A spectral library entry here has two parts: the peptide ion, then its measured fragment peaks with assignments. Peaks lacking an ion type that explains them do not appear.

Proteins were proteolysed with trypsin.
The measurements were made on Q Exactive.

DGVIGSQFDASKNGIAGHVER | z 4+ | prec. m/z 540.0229
120.081 <534> [F immonium]
143.118 <118> [internal-IG-28]
145.060 <186> [a2]
171.112 <181> [internal-IG]
173.056 <293> [b2]
175.119 <381> [y1]
216.098 <217> [internal-SQ]
216.134 <134> [internal-SK]
244.129 <373> [a3]
255.108 <123> [internal-GSQ-18]
270.648 <137> [y4^2]
272.124 <609> [b3]
273.122 <136> [internal-GSQ]
304.161 <122> [y2]
403.229 <225> [y3]
597.311 <463> [y5]
619.833 <151> [y12^2]
668.347 <999> [y6]
677.347 <123> [y13^2]
750.878 <155> [y14^2]
751.383 <163> [y14^2 iso1]
781.433 <120> [y7]
838.453 <429> [y8]
952.495 <466> [y9]
Confidence: confident, 99%